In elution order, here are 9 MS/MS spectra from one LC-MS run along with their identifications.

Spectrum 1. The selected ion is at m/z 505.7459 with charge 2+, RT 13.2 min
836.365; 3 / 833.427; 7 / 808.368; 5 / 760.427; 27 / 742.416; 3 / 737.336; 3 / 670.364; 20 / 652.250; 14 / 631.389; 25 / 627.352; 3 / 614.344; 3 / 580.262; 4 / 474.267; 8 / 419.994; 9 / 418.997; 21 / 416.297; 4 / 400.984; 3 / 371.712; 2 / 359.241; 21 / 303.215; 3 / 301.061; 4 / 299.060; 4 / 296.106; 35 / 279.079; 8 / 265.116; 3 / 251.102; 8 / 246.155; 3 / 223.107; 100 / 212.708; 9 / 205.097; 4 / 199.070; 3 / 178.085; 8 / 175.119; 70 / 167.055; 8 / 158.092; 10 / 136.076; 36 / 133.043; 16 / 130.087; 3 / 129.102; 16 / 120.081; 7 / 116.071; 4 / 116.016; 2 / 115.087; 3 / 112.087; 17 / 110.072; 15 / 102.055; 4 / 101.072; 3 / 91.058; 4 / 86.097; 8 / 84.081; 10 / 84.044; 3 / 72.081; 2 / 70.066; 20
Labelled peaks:
86.097,L/I immonium
112.087,R-NH3 immonium
133.043,a1
136.076,Y immonium
158.092,y1-NH3
175.119,y1
246.155,y2
296.106,a2
359.241,y3
474.267,y4
652.250,b5
670.364,y6-NH3
833.427,y7-NH3
836.365,b7
Best match: C(+57.02)YGRDLAR
Confidence: 95%
Also possible: -

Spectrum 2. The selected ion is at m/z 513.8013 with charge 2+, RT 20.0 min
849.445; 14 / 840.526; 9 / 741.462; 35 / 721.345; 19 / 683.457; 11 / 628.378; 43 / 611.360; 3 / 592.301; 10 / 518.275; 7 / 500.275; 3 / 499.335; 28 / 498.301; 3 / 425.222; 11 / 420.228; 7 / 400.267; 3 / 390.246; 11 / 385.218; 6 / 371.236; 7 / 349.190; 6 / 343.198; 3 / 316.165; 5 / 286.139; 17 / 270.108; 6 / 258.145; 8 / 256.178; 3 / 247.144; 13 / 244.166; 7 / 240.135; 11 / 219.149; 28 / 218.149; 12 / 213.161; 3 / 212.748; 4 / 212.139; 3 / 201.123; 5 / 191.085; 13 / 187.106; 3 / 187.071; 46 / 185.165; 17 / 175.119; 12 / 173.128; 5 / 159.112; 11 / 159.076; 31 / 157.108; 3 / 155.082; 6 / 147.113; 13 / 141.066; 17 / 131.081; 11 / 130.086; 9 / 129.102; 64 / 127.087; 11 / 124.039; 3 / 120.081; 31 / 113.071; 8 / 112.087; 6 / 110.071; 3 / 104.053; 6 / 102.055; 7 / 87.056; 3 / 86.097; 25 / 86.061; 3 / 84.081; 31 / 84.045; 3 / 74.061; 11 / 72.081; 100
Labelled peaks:
72.081,V immonium
84.045,E-H2O immonium
84.081,K-NH3 immonium
86.097,L/I immonium
102.055,E immonium
112.087,R-NH3 immonium
129.102,y1-H2O
130.086,y1-NH3
147.113,y1
159.076,a2
185.165,internal VI-CO
187.071,b2
213.161,internal VI
244.166,y2
256.178,internal VR
258.145,a3
286.139,b3
371.236,y6++
385.218,internal EVR
400.267,y3
498.301,internal IEVR
499.335,y4
628.378,y5
741.462,y6
840.526,y7
Best match: GEVIEVRPK
Confidence: 99%
Also possible: -

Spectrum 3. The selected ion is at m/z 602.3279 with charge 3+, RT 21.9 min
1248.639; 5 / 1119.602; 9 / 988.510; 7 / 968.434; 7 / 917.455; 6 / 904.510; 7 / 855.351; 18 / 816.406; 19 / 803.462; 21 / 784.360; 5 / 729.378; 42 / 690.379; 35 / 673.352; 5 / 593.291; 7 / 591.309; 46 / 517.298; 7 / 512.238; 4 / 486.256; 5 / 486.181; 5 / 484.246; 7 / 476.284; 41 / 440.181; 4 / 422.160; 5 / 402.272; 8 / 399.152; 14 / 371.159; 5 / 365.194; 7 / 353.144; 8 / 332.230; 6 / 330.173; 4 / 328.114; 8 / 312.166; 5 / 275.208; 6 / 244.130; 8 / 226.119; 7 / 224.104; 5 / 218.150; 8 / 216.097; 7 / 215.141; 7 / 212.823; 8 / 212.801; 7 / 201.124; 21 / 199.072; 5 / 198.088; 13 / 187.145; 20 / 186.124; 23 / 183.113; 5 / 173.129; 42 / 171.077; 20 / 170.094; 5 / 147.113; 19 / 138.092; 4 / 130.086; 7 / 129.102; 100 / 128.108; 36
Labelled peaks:
129.102,y1-H2O
130.086,y1-NH3
147.113,y1
173.129,a2
183.113,b2-H2O
201.124,b2
275.208,y2
332.230,y3
476.284,y5
486.256,internal IDKE
591.309,y6
673.352,y7-NH3
690.379,y7
803.462,y8
904.510,y9
1119.602,y11
1248.639,y12
Best match: VTIDKENTTIVDGSGKK
Confidence: 99%
Also possible: -

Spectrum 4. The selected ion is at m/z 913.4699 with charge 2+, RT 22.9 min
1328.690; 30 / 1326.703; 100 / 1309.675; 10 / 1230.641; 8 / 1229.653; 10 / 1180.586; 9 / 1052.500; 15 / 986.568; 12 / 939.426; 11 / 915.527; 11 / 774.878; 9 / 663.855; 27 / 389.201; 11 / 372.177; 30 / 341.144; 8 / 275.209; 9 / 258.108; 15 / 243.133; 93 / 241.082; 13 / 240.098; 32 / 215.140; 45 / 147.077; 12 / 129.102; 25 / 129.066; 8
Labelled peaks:
129.102,y1-H2O
215.140,a2
240.098,internal EQ-H2O
243.133,b2
258.108,internal EQ
275.209,y2
341.144,internal PGGE
372.177,b3
663.855,y13++
915.527,y8
986.568,y9
1229.653,y12
1309.675,y13-NH3
1326.703,y13
Best match: LEEQPGGEAEQQAALKK
Confidence: 90%
Also possible: -

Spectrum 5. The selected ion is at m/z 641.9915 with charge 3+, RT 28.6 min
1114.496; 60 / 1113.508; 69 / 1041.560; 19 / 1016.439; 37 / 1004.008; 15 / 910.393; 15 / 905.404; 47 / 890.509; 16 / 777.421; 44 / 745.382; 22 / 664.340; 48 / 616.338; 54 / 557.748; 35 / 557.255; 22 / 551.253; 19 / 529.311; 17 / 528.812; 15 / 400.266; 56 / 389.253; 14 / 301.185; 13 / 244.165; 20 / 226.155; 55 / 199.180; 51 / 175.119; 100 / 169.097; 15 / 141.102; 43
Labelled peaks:
175.119,y1
199.180,a2
226.155,internal PK
400.266,y3
529.311,y4
616.338,y5
664.340,b7
745.382,y6
777.421,b8
890.509,b9
1016.439,y8-H2O
Best match: IIADHGGIIEC(+57.02)ESEPKR
Confidence: 99%
Also possible: -

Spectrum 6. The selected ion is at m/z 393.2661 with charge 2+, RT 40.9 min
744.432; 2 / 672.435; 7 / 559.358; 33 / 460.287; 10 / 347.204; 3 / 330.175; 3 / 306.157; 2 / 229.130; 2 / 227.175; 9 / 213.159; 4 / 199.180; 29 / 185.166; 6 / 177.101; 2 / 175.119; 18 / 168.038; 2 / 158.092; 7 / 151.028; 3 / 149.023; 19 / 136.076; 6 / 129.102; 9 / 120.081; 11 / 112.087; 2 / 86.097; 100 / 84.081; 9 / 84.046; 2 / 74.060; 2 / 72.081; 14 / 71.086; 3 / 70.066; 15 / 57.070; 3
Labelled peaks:
72.081,V immonium
74.060,T immonium
86.097,L/I immonium
112.087,R-NH3 immonium
158.092,y1-NH3
175.119,y1
185.166,internal IV-CO
199.180,a2
213.159,internal IV
227.175,b2
229.130,y2-NH3
330.175,y3-NH3
347.204,y3
460.287,y4
559.358,y5
672.435,y6
Best match: IIVLTAR
Confidence: 99%
Also possible: -

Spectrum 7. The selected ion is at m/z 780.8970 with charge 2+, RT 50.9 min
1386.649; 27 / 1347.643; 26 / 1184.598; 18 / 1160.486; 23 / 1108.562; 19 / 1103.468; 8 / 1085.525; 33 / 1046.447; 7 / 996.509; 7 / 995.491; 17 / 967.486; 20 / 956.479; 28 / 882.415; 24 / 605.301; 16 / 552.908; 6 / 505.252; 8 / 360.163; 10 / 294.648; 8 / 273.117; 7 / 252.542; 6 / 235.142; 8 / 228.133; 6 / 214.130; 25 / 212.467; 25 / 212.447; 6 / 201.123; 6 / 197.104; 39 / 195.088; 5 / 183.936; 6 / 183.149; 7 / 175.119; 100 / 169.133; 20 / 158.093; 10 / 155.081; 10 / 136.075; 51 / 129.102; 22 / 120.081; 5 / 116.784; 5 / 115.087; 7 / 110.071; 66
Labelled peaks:
136.075,Y immonium
158.093,y1-NH3
175.119,y1
197.104,b2-NH3
214.130,b2
228.133,internal NL
273.117,y2-NH3
360.163,b3-NH3
605.301,b5
882.415,b7
956.479,y7
995.491,b8
1085.525,y8
1108.562,b9
1184.598,y9
1347.643,y10
1386.649,b11
Best match: GRYVEYNLLYDR
Confidence: 99%
Also possible: -

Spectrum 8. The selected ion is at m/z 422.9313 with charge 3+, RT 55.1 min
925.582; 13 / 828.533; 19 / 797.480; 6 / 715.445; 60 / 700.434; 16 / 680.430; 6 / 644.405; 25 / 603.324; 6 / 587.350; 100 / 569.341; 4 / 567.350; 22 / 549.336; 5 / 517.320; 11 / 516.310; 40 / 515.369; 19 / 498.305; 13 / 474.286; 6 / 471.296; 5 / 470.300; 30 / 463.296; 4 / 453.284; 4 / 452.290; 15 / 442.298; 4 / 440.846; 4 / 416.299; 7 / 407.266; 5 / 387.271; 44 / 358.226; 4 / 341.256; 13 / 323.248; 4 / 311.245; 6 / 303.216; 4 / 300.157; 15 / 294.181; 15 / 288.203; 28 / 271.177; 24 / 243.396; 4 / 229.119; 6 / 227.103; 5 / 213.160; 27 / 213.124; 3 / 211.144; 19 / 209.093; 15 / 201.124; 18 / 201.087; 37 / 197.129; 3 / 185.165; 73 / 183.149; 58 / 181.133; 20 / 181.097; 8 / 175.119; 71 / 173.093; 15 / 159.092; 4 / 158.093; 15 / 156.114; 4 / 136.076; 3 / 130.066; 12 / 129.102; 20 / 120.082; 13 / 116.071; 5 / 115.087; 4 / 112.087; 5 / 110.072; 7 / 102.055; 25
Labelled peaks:
102.055,E immonium
112.087,R-NH3 immonium
158.093,y1-NH3
173.093,internal AE-CO
175.119,y1
183.149,internal PI-CO
185.165,internal LV-CO
201.087,internal AE
201.124,internal VE-CO
209.093,internal EP-H2O
211.144,internal PI
213.160,internal LV
227.103,internal EP
229.119,internal VE
271.177,y2-NH3
288.203,y2
294.181,y5++
300.157,internal AEV
323.248,b3-H2O
341.256,b3
387.271,y3
452.290,b4-H2O
470.300,b4
498.305,y4-H2O
516.310,y4
549.336,b5-H2O
567.350,b5
569.341,y5-H2O
587.350,y5
680.430,b6
700.434,y6
797.480,y7
Best match: KLVEPIAEVLR
Confidence: 99%
Also possible: -

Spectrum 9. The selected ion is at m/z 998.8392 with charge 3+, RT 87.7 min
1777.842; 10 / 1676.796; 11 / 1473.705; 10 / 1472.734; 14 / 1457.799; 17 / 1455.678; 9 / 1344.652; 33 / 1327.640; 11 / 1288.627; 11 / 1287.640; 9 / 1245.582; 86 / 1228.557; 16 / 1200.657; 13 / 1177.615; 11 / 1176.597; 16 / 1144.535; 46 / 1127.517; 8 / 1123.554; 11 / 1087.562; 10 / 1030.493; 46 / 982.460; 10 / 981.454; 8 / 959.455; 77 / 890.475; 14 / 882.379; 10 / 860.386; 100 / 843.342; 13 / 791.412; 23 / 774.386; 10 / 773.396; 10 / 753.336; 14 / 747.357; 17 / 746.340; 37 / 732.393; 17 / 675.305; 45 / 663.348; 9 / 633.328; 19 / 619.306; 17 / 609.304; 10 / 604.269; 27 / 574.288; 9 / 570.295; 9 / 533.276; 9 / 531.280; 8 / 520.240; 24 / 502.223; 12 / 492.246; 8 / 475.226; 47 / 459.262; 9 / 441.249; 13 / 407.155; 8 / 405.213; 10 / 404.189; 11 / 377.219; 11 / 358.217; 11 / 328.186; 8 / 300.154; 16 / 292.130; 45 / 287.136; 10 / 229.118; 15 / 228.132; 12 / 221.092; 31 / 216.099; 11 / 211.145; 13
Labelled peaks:
211.145,internal PL
216.099,internal TN
221.092,b2
228.132,internal VQ
229.118,internal LD
287.136,internal TNA
292.130,b3
300.154,internal ALD
328.186,internal DLV
377.219,a4
404.189,y3
405.213,b4
459.262,internal PLFT
475.226,y4
492.246,a5
520.240,b5
604.269,y5
633.328,b6
663.348,internal PLFTGF
675.305,y6
732.393,b7
746.340,y7
860.386,y8
959.455,y9
1030.493,y10
1123.554,y21-NH3++
1127.517,y11-NH3
1144.535,y11
1228.557,y12-NH3
1245.582,y12
1344.652,y13
1455.678,y14-NH3
1676.796,y16
1777.842,y17
Best match: GYALDLVQPLFTGFQVTNAVNAAEANDR
Confidence: 99%
Also possible: -

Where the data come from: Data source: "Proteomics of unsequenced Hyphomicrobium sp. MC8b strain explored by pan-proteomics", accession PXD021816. The sample was prepared from Hyphomicrobium sp. MC8b. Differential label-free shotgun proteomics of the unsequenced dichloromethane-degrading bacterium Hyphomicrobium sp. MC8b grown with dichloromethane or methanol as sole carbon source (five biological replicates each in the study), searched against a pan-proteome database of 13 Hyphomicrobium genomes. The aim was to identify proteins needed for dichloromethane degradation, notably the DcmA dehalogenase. Sample conditions: strain: MC8b; material: cells; medium: mineral minimal medium; time: exponential phase; genome: PRJEB40967. Protein cleavage by trypsin. Instrument: Q Exactive HF.